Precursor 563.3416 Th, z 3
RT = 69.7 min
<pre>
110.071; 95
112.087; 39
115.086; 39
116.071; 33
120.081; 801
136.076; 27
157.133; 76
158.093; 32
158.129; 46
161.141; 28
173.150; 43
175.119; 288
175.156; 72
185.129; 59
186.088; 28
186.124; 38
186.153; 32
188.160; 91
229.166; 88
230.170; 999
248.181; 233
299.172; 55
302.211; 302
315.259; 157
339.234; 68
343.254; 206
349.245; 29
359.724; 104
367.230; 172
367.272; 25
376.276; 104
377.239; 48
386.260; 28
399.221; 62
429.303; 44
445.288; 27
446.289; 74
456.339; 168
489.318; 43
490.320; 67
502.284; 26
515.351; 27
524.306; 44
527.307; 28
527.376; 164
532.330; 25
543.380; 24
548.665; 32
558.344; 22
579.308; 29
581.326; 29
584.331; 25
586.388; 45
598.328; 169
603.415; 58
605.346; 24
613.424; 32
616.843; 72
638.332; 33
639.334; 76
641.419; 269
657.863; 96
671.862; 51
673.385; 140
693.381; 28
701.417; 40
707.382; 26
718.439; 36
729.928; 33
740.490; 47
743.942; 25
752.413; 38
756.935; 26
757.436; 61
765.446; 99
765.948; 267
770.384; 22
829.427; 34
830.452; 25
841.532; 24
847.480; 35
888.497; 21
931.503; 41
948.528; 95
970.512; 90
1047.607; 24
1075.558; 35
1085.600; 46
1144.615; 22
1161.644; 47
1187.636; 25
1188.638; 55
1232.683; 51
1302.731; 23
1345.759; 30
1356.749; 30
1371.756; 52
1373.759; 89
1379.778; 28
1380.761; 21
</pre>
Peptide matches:
1. [TMT6plex]-ILANVTEDAK[TMT6plex]R: firm, 99%
Formula: C68[13C]8H132N18[15N]2O22
Precursor mass error: -0.3 ppm
Share of listed intensity explained: 46%
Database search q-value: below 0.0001
Protein: E3 ubiquitin-protein ligase RNF213 (RNF213, Q63HN8)
Protein positions: 1070-1080
Species: Homo sapiens
Annotated peaks:
- imm R-17, 112.087
- y1-17, 158.093
- y1, 175.119
- whole tag, 230.170
- internal-LAN, 299.172
- y3^2+, 302.211
- a1, 315.259
- b1, 343.254
- y4^2+, 359.724
- b2, 456.339
- y2-17, 515.351
- y7^2+, 524.306
- b3, 527.376
- y8^2+, 581.326
- y3-17, 586.388
- y3, 603.415
- a4, 613.424
- y9^2+, 616.843
- b4, 641.419
- y10^2+, 673.385
- y4-17, 701.417
- y4, 718.439
- b5, 740.490
- y5-17, 830.452
- b6, 841.532
- y5, 847.480
- y6-17, 931.503
- y6, 948.528
- y7, 1047.607
- b8, 1085.600
- y8-17, 1144.615
- y8, 1161.644
- y9, 1232.683
- y10, 1345.759

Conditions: The sample was sourced from Homo sapiens. Peptides were generated by digestion with trypsin. Tandem mass spectra were obtained on LTQ Orbitrap by means of HCD fragmentation.